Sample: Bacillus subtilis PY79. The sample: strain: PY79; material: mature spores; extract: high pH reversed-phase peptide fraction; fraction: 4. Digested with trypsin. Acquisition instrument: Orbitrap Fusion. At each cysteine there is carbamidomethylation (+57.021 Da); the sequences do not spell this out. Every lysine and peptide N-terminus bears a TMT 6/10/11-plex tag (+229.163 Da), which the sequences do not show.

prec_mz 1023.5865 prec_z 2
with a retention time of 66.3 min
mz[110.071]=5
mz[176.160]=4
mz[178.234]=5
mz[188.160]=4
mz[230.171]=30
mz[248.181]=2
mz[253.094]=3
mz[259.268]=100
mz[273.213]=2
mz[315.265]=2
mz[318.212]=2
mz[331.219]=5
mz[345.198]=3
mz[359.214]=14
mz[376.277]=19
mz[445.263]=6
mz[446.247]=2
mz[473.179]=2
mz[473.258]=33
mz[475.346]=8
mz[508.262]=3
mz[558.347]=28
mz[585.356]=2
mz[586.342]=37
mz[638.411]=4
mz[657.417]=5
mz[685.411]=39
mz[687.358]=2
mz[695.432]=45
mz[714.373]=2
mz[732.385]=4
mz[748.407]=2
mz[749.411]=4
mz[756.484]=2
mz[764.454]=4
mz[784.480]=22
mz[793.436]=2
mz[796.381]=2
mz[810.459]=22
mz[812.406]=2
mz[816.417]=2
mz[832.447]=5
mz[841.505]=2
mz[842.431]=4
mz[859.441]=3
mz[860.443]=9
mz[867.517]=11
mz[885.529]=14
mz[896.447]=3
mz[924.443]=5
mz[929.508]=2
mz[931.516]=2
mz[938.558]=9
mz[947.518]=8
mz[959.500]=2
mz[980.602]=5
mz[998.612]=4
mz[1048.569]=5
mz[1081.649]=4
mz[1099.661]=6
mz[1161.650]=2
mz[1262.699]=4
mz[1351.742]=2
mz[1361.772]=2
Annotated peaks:
110.071: immonium H
230.171: tag ion
253.094: int(HN[Deamidated])
331.219: a1
359.214: b1
376.277: y1
445.263: a2
473.179: int(HN[Deamidated]GY)
473.258: b2
475.346: y2
558.347: a3
586.342: b3
638.411: y3
657.417: a4
685.411: b4
695.432: y4
756.484: a5
784.480: b5
793.436: y5-NH3
810.459: y5
867.517: b6-H2O
885.529: b6
947.518: y6
980.602: b7-H2O
998.612: b7
1048.569: y7
1081.649: b8-H2O
1099.661: b8
1161.650: y8
1262.699: y9
1351.742: b10
1361.772: y10
Potential peptides: {"ENIVVTLTHN[Deamidated]GYVK": "firm"}
Modifications: deamidation on N10
Elemental formula: C87[13C]8H154N20[15N]2O27
Intensity explained: 66%
Backbone bonds with an ion: 13 of 13
Source protein: DNA gyrase subunit A (gyrA, P05653)
Taxon: Bacillus subtilis
Order taken from the database: none